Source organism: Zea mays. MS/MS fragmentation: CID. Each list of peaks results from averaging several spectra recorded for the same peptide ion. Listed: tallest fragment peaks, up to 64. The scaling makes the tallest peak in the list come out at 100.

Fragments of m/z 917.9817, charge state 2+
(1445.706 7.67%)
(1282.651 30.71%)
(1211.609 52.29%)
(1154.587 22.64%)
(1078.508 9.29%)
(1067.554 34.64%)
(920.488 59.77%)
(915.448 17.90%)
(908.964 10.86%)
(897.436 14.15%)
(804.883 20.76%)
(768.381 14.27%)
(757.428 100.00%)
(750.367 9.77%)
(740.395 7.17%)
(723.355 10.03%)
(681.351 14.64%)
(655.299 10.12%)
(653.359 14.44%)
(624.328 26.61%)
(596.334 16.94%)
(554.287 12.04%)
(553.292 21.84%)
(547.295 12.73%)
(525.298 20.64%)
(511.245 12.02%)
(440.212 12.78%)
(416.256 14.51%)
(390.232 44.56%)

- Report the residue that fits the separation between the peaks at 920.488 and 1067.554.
  Peak-to-peak difference 147.066; matches phenylalanine (F), residue mass 147.068.

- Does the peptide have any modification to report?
  No, nothing to report.

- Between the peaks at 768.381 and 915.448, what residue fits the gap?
  The observed gap, 147.067, agrees with the residue mass of phenylalanine (F), 147.068.

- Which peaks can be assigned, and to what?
  416.26 y4
547.30 y5 +M
757.43 y7 +PI
920.49 y8 +Y
1067.55 y9 +F
1154.59 y10 +S
1211.61 y11 +G
1282.65 y12 +A
1445.71 y13 +Y
723.36 y13 2+
804.88 y14 2+ +Y
390.23 b3 +LLY
553.29 b4 +Y
624.33 b5 +A
681.35 b6 +G
768.38 b7 +S
915.45 b8 +F
1078.51 b9 +Y
740.40 y7-NH3
750.37 b7-H2O
897.44 b8-H2O
525.30 a4
596.33 a5
653.36 a6
908.96 parent-H2O 2+
440.21 LYY internal
511.25 LYYA internal
554.29 b4 iso1

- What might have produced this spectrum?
  - LLYYAGSFYPIMGALR [0.99]

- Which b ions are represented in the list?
  b3, b4, b5, b6, b7, b8 and b9.

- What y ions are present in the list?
  y4, y5, y7, y8, y9, y10, y11, y12, y13 and y14.

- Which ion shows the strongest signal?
  That peak, m/z 757.428, is y7: the last 7 residues (PIMGALR), charge 1+.